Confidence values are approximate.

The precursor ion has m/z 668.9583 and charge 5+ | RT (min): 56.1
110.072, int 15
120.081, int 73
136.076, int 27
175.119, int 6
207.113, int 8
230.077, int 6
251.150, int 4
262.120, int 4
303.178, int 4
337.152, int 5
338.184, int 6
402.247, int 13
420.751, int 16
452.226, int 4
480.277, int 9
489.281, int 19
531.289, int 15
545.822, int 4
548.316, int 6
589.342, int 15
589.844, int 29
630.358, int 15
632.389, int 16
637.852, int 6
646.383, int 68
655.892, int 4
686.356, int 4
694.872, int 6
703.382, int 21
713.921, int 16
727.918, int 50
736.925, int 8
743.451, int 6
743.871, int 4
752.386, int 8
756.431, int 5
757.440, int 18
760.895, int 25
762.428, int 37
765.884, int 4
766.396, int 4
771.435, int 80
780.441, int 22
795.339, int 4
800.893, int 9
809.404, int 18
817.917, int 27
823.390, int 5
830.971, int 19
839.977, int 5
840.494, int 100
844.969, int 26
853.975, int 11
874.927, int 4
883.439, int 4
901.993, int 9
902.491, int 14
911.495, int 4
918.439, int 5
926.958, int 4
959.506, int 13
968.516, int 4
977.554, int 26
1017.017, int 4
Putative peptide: EPQVRLGRLFLYSFNDNNSIHPLVEVQR
Reliability: 99%
Chemical formula: C150H234N44O43; Theoretical neutral mass: 3339.7476 Da; Error: +2.2 ppm; Protein match: Diphthine methyltransferase (DPH7, Q9BTV6); Position in protein: 58-85; Observed mass: 3339.755 Da; Order not fixed by the main ion series: E1-G7, R8-Y12, S13-F14, P22-L23
Explained peaks:
110.072, int 15 "imm. H"
120.081, int 73 "imm. F"
136.076, int 27 "imm. Y"
175.119, int 6 "y1"
207.113, int 8 "unassigned"
230.077, int 6 "internal-ND"
251.150, int 4 "internal-IH"
262.120, int 4 "internal-FN"
303.178, int 4 "y2"
337.152, int 5 "b3-H2O"
338.184, int 6 "internal-SIH"
402.247, int 13 "y3"
420.751, int 16 "y7 2+"
452.226, int 4 "internal-NSIH"
480.277, int 9 "y8-H2O 2+"
489.281, int 19 "y8 2+"
531.289, int 15 "y4"
545.822, int 4 "y9 2+"
548.316, int 6 "unassigned"
589.342, int 15 "y10 2+"
589.844, int 29 "b10-H2O 2+"
630.358, int 15 "y5"
632.389, int 16 "unassigned"
637.852, int 6 "y11-NH3 2+"
646.383, int 68 "b11-H2O 2+"
655.892, int 4 "unassigned"
686.356, int 4 "unassigned"
694.872, int 6 "y12-NH3 2+"
703.382, int 21 "y12 2+"
713.921, int 16 "unassigned"
727.918, int 50 "b12-H2O 2+"
736.925, int 8 "b12 2+"
743.451, int 6 "unassigned"
743.871, int 4 "unassigned"
752.386, int 8 "y13-NH3 2+"
756.431, int 5 "unassigned"
757.440, int 18 "unassigned"
760.895, int 25 "y13 2+"
762.428, int 37 "b7-H2O"
765.884, int 4 "unassigned"
766.396, int 4 "unassigned"
771.435, int 80 "b13-H2O 2+"
780.441, int 22 "b7"
795.339, int 4 "unassigned"
800.893, int 9 "unassigned"
809.404, int 18 "y14-NH3 2+"
817.917, int 27 "y14 2+"
823.390, int 5 "unassigned"
830.971, int 19 "unassigned"
839.977, int 5 "unassigned"
840.494, int 100 "y7"
844.969, int 26 "b14-H2O 2+"
853.975, int 11 "b14 2+"
874.927, int 4 "unassigned"
883.439, int 4 "unassigned"
901.993, int 9 "b15-H2O 2+"
902.491, int 14 "b15-NH3 2+"
911.495, int 4 "unassigned"
918.439, int 5 "unassigned"
926.958, int 4 "unassigned"
959.506, int 13 "b16-H2O 2+"
968.516, int 4 "b16 2+"
977.554, int 26 "y8"
1017.017, int 4 "b17-NH3 2+"

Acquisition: The material is from Homo sapiens. Digestion protease: trypsin. Tandem mass spectra were obtained by HCD.